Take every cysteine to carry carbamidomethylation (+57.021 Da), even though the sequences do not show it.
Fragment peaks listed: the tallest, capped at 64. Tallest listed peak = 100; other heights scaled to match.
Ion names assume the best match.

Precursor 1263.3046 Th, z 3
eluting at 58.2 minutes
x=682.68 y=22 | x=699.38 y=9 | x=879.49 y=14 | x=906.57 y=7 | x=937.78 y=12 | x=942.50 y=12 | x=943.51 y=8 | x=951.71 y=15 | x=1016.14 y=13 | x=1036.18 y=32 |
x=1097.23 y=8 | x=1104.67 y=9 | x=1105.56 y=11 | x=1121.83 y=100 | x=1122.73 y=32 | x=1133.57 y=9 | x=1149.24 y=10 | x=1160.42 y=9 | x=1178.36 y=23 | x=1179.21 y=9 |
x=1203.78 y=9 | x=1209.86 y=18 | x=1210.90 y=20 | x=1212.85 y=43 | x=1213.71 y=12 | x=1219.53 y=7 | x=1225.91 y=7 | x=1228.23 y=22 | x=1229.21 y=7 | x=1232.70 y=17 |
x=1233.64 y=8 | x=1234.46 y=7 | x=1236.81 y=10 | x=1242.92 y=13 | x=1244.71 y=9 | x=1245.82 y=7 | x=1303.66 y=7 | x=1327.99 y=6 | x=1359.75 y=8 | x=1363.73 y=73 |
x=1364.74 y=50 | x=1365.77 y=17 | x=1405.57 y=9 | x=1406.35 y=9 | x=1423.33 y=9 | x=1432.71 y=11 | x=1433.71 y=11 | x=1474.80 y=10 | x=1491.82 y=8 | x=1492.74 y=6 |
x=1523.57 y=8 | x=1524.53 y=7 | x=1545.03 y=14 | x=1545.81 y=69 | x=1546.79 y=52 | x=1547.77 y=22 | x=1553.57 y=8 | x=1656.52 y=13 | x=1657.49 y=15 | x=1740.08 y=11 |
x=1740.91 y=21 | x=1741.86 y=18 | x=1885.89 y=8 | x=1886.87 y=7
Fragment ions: 699.38 y7, 942.50 y10, 1209.86 y13, 1363.73 y15, 682.68 y15++, 1016.14 y21++, 1121.83 y23++, 906.57 b9, 1133.57 b11, 1232.70 b12, 1303.66 b13, 1432.71 b14, 1545.81 b15, 879.49 b17++, 1885.89 b18, 1212.85 b23++, 1740.91 b17-NH3, 1105.56 a11, 943.51 y10 M+1, 1233.64 b12 M+1, 1364.74 y15 M+1, 1546.79 b15 M+1, 1741.86 b17-NH3 M+1, 1886.87 b18 M+1
Interpretation: HSEEGLGPVQVVAEIPDQPEALQ(+0.98)PGPGITAAPVDSGPK, probability 0.45; alternatively HSEEGLGPVQVVAEIPDQ(+0.98)PEALQPGPGITAAPVDSGPK, probability 0.25; alternatively HSEEGLGPVQVVAEIPDQPEALQPGPGITAAPVDSGPK picked at isotope +1, probability 0.05
Neutral mass: 3786.892 Da

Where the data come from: Organism of origin: Mus musculus. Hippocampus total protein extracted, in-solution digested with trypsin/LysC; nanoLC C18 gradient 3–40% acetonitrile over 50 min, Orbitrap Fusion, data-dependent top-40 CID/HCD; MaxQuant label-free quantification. Digestion was done with trypsin. Peptides were fragmented with CID and the spectra were recorded on Orbitrap Fusion ETD. Fragment tolerance: 0.5 m/z.